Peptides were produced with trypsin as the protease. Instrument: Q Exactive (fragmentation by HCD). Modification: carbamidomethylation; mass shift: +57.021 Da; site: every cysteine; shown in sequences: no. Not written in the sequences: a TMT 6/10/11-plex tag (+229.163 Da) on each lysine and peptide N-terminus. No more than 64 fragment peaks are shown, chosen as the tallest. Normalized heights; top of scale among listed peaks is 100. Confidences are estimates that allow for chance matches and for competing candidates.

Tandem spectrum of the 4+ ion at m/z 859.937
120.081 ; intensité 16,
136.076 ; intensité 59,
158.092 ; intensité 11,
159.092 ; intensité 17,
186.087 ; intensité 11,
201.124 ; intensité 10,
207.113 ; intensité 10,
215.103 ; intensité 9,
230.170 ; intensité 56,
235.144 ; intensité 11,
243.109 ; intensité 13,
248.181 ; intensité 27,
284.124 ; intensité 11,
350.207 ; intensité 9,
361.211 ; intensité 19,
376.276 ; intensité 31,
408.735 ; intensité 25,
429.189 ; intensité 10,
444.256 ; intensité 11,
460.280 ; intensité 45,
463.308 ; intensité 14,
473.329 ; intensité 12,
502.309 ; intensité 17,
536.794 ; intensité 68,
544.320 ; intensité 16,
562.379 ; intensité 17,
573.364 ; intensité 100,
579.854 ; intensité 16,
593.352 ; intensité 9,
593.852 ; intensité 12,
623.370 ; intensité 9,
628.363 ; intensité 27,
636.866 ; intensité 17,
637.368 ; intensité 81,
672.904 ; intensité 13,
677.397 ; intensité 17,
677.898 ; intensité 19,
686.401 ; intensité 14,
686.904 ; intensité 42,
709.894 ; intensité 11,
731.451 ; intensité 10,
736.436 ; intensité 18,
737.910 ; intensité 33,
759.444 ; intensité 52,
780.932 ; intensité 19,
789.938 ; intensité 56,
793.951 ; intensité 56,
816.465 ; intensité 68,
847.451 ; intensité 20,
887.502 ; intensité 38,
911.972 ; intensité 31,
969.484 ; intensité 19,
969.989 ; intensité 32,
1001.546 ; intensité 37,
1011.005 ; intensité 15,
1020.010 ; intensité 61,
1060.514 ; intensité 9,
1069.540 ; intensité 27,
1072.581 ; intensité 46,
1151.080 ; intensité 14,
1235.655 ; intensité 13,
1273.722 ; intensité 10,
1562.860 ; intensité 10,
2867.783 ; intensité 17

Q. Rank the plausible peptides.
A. MVIWGANAYVTDEDSM[Oxidation]IYEGIRDVSK
Match probability: 99%

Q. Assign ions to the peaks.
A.
| m/z | ion |
|---|---|
| 136.076 | imm. Y |
| 159.092 | imm. W |
| 230.170 | tag ion |
| 243.109 | internal GAN |
| 361.211 | b1 |
| 376.276 | y1 |
| 429.189 | internal WGAN |
| 460.280 | b2 |
| 463.308 | y2 |
| 502.309 | y7 2+ |
| 562.379 | y3 |
| 573.364 | b3 |
| 731.451 | a4 |
| 759.444 | b4 |
| 816.465 | b5 |
| 887.502 | b6 |
| 1001.546 | b7 |
| 1072.581 | b8 |
| 1235.655 | b9 |

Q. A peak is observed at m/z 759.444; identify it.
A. m/z 759.444 corresponds to b4, i.e. the first 4 residues (MVIW), charge 1+.

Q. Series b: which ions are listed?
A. b1, b2, b3, b4, b5, b6, b7, b8 and b9.